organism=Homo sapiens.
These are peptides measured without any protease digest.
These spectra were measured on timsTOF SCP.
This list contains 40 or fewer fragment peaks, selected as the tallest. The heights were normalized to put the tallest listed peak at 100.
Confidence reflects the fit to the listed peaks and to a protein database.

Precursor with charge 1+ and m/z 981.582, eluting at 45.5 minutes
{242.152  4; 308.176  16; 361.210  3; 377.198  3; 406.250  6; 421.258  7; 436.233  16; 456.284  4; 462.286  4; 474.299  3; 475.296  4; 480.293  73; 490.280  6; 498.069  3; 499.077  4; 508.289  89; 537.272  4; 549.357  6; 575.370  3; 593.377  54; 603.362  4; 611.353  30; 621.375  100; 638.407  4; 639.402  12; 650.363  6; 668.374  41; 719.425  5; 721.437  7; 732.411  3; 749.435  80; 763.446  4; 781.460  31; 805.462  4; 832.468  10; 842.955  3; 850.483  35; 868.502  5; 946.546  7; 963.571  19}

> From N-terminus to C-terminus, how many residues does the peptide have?
Length: 9 residues.

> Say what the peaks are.
ion	m/z
y3	361.210
y4	474.299
y5	611.353
y6	668.374
y7	781.460
b5	508.289
b6	621.375
b7	749.435
b8	850.483
y4-H2O	456.284
y6-H2O	650.363
y7-H2O	763.446
b5-H2O	490.280
b6-H2O	603.362
b7-NH3	732.411
b8-H2O	832.468
a5	480.293
a6	593.377
a7	721.437
prec-H2O	963.571
internal LQ	242.152
internal IGH	308.176
internal LIGH	421.258
internal GHLQ	436.233

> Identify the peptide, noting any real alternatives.
SLIGHLQTL [almost certain]

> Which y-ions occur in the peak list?
y3, y4, y5, y6 and y7.

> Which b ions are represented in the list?
b5, b6, b7 and b8.